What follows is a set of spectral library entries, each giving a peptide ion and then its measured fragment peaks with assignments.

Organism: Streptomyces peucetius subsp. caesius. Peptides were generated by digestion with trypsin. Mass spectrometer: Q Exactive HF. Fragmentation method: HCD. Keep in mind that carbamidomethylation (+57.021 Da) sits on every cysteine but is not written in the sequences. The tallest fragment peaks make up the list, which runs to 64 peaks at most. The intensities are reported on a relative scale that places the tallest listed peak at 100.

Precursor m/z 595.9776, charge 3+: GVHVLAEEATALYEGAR
708.368  100 (y6); 303.177  70 (y3); 175.119  59 (y1); 432.221  58 (y4); 136.076  51 (Y immonium); 779.401  49 (y7); 294.156  46 (b3); 393.223  44 (b4); 880.448  37 (y8); 706.390  36 (b7);
835.435  36 (b8); 577.354  35 (b6); 506.313  31 (b5); 707.381  30; 906.472  28 (b9); 185.165  23; 446.235  23; 173.092  22 (int AT); 224.390  21; 129.103  21 (a2);
836.428  20; 276.146  20 (b3-H2O); 989.508  20 (b10-H2O); 215.139  19; 158.092  19 (y1-NH3); 157.134  17 (int LA-CO); 155.081  17 (int AT-H2O); 559.321  17; 286.149  16 (y3-NH3); 213.162  15;
640.849  14; 246.156  14 (y2); 237.135  14 (int VH); 201.086  14 (int AE); 183.077  14 (int AE-H2O); 678.374  13; 1060.532  13 (b11-H2O); 185.128  12 (int LA); 951.485  12 (y9); 249.160  12;
266.113  11; 630.356  11; 209.139  11 (int VH-CO); 226.119  11; 145.097  11 (int AT-CO); 293.116  11 (int YE); 578.260  10 (y5-NH3); 418.218  10 (b8 2+); 187.072  10 (int EG); 495.255  10 (b10-H2O 2+);
301.499  10; 129.066  9 (int GA); 688.388  9 (b7-H2O); 159.077  9 (int EG-CO); 949.520  9; 141.066  8; 332.210  8; 873.443  8; 284.125  8; 438.730  8;
415.193  8 (y4-NH3); 878.483  8; 159.091  8; 241.082  8
Certainty: 99%

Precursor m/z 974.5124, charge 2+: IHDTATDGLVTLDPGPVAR
596.352  100 (y6); 251.150  22 (b2); 796.907  14; 1194.683  10 (y12); 166.061  9; 366.177  9 (b3); 818.415  9; 1697.871  9 (y17); 234.125  8; 322.187  7;
925.509  7 (y9); 1363.568  7; 1024.576  6 (y10); 253.093  6 (int HD); 1352.670  6 (b13); 1410.766  6 (y14); 1023.513  6 (b10); 924.441  6 (b9); 175.119  5 (y1); 1309.713  4 (y13);
1582.837  4 (y16); 538.259  4 (b5); 754.332  4 (b7); 1481.797  4 (y15); 467.226  4 (b4); 1297.630  4; 223.155  4 (a2); 811.361  4 (b8); 1122.555  4; 1592.811  3;
296.163  3; 400.229  3; 258.107  3; 947.462  3; 1334.659  3 (b13-H2O); 1028.513  3; 579.326  2 (y6-NH3); 425.180  2 (int HDTA); 711.381  2 (y7); 201.087  2;
520.252  2 (b5-H2O); 896.445  2 (a9); 1137.665  2 (y11); 354.141  2 (int HDT); 1482.777  2; 1462.643  2; 1106.560  2; 178.134  2; 225.694  2; 383.193  2 (int LDPG);
1062.497  2; 1239.580  2; 621.302  2 (b6-H2O); 449.212  2 (b4-H2O); 641.252  2; 1237.648  2 (b12); 301.520  2; 1636.698  2; 442.277  2 (y4); 639.311  1 (b6);
173.092  1 (int TA); 382.137  1; 736.327  1 (b7-H2O); 918.469  1
Certainty: 99%

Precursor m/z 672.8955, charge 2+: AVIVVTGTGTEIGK
229.119  100; 873.443  89; 284.198  84 (b3); 528.316  84; 129.103  74 (y1-H2O); 171.113  68 (b2); 175.119  67; 758.417  62; 358.161  57; 246.157  52;
143.118  50 (a2); 201.124  50; 564.807  43; 446.234  40; 986.535  38; 863.443  36 (y9); 227.103  36; 962.514  34 (y10); 245.077  33; 687.382  33;
147.113  32 (y1); 169.098  32; 559.323  31; 260.106  30; 762.397  30 (y8); 383.264  28 (b4); 117.103  28; 902.510  27; 183.113  27; 213.160  27;
199.108  26; 204.134  25 (y2); 185.165  25; 102.056  22 (E immonium); 130.087  22 (y1-NH3); 298.141  21; 240.135  21; 110.072  21; 215.139  20; 197.129  17;
261.156  17; 136.076  17; 831.476  16; 239.175  16; 340.153  16; 191.085  16; 120.081  16; 268.167  16; 548.817  15; 317.219  15 (y3);
375.198  15; 1061.593  15 (y11); 243.081  14; 670.355  14; 101.071  14; 425.245  14; 227.175  14; 604.329  13 (y6); 1086.601  13; 1115.566  13;
171.149  12; 770.449  12; 1015.574  12; 226.118  12
Certainty: 99%

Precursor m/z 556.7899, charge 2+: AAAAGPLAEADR
143.082  100 (b2); 175.119  95 (y1); 86.097  94 (L/I immonium); 214.119  87 (b3); 828.420  76 (y8); 129.103  67; 771.402  67 (y7); 466.193  66; 484.203  56; 169.097  52;
115.087  48 (a2); 561.262  44 (y5); 505.238  37; 539.245  37; 211.108  36; 84.081  34; 386.203  33 (y7 2+); 899.461  31 (y9); 226.119  29 (int AGP); 244.166  29;
127.087  28 (int GP-CO); 110.072  28; 409.174  27; 618.321  26; 136.076  26; 529.262  25; 340.152  24; 186.124  23 (a3); 155.081  22 (int GP); 312.154  22;
427.185  21; 101.071  21; 490.227  21 (y4); 674.348  20 (y6); 757.381  20; 284.160  20; 444.167  19; 183.149  19 (int PL-CO); 956.517  19; 185.165  18;
141.102  17; 271.142  17 (int AAAG); 511.254  17; 169.133  17; 185.129  17 (int LA); 256.167  17; 600.351  17; 200.103  17 (int AAG); 361.177  16; 143.118  15;
158.093  14 (y1-NH3); 371.120  13; 201.124  13; 120.081  13; 240.134  13; 418.204  13; 353.109  12; 211.144  12 (int PL); 395.195  12; 499.298  11;
147.113  11; 213.159  11; 197.128  11; 102.056  11 (E immonium)
Certainty: 99%